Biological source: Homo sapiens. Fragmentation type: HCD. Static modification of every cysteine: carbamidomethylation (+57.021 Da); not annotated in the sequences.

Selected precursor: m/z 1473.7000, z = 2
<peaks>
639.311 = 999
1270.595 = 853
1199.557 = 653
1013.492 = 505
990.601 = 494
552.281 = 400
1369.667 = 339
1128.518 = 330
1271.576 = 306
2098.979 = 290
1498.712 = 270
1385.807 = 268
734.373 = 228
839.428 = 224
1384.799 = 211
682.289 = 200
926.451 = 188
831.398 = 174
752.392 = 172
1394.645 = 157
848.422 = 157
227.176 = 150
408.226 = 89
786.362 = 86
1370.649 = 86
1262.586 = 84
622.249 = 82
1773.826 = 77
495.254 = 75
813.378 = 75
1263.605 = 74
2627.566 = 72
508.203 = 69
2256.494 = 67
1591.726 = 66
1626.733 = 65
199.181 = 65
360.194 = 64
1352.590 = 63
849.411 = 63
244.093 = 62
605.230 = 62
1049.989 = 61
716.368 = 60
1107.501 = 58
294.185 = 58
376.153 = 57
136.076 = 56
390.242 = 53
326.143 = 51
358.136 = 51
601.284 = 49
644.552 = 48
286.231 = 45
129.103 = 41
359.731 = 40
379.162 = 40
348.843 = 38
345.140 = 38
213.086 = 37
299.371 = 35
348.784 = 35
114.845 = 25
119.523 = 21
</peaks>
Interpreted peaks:
mz,ion
129.103,y1-H2O
136.076,Y immonium
199.181,a2
227.176,b2
244.093,int. NE
294.185,y2
345.140,int. TNE
358.136,int. NEN
379.162,int. YTN
390.242,b3
408.226,y3
495.254,y4
508.203,int. YTNE
552.281,y5
639.311,y6
716.368,b6-H2O
734.373,b6
752.392,y7
831.398,b7-NH3
839.428,y8
848.422,b7
926.451,y9
1013.492,y10
1049.989,y20²⁺
1128.518,y11
1199.557,y12
1270.595,y13
1369.667,y14
1498.712,y15
1773.826,y17
2098.979,y20
Ranking:
1. LLYTNENPNNFQEVAADSSSISGSNFK [almost certain, 99%]
Modifications: none | Chemical formula: C127H192N34O47 | Calculated monoisotopic mass: 2945.3679 Da | Intensity explained: 68% | Protein match: Pancreatic triacylglycerol lipase (PNLIP, P16233) | Protein's organism: Homo sapiens | Residues the ladder does not order: T4-E6, P8-N10, F11-Q12, F26-K27